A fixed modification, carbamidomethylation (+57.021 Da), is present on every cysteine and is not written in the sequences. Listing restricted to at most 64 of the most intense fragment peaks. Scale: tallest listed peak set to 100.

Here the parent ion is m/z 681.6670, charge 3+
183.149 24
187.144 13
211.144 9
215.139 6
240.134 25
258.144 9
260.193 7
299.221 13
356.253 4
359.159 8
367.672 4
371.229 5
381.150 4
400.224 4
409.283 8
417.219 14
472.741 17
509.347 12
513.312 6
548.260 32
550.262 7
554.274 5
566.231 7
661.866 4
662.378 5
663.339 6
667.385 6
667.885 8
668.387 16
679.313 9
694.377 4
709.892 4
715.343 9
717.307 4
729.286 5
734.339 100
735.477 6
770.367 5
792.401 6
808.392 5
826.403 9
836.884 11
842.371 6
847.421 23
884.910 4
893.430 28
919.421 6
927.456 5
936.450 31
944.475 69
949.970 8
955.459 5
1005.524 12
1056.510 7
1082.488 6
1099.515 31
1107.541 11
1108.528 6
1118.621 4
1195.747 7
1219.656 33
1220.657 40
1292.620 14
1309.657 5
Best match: [Carbamyl]-TLLDQHGQYPIWMNQR
ID confidence: 99%
Calculated mass: 2041.9792 Da; Precursor error: -0.0 ppm; Share of listed intensity explained: 65%; Backbone bonds with an ion: 12 of 15; From protein: Protein LLP homolog (LLPH, Q9BRT6); Protein's organism: Homo sapiens; Observed mass: 2041.979 Da; Order not fixed by the main ion series: D4-Q5, N14-R16
Identified fragments:
417.219: y3
548.260: y4
734.339: y5
367.672: y5^2+
847.421: y6
944.475: y7
472.741: y7^2+
1107.541: y8
554.274: y8^2+
1292.620: y10
715.343: y11^2+
836.884: y13^2+
893.430: y14^2+
949.970: y15^2+
258.144: b2
371.229: b3
808.392: b7
936.450: b8
1099.515: b9
550.262: b9^2+
1309.657: b11
717.307: y5-NH3
359.159: y5-NH3^2+
927.456: y7-NH3
884.910: y14-NH3^2+
240.134: b2-H2O
919.421: b8-NH3
1082.488: b9-NH3
183.149: internal-PI-CO
211.144: internal-PI
381.150: internal-DQH
770.367: internal-PIWMNQ

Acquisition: The biological material was derived from Homo sapiens. Sample conditions: strain: BT-474; material: cultured breast cancer cells; extract: full proteome, hydrophilic strong anion exchange fractionation; fraction: 10. Cleavage enzyme: trypsin. The peptide ions were fragmented by HCD.